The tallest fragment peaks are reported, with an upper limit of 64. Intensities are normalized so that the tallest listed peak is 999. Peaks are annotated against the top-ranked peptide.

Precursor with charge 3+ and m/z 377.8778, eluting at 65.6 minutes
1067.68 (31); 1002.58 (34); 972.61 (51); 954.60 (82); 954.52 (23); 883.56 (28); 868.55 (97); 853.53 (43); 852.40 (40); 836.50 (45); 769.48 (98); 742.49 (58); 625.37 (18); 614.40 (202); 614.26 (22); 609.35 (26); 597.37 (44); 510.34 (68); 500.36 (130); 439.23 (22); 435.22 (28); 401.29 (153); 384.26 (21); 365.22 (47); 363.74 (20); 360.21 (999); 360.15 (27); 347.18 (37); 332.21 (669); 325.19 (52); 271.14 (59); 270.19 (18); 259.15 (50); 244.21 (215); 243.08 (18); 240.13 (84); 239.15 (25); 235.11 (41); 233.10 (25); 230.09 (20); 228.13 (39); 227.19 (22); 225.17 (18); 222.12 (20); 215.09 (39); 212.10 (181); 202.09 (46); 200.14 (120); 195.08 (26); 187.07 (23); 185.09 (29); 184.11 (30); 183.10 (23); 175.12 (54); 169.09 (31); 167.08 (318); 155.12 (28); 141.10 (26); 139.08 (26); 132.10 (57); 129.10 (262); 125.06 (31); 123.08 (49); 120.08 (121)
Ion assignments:
- 132.10: y(1)
- 401.29: y(3)
- 500.36: y(4)
- 614.40: y(5)
- 742.49: y(6)
- 1002.58: y(8)
- 384.26: y(3)-NH3
- 597.37: y(5)-NH3
- 853.53: y(7)-H2O
- 243.08: b(2)-H2O
- 614.26: b(5)-H2O
- 435.22: b(7)-H2O²⁺
- 233.10: a(2)
Top candidate: EMEKNVRLL [0.99]
Mods: none
Chemical formula: C48H86N14O15S
Error: -0.2 ppm
Backbone bonds with an ion: 6 of 8
Precursor neutral mass: 1130.612 Da
Order not shown by the fragments: M2-E3, R7-L8

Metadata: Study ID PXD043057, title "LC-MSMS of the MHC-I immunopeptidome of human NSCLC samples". The specimen is from Homo sapiens. The sample: material: lung tumor tissue; clinical group: non-small cell lung carcinoma; extract: MHC class I immunoprecipitation (W6/32), eluted peptides. Which protease was used? None; the peptides were measured undigested. The instrument was orbitrap.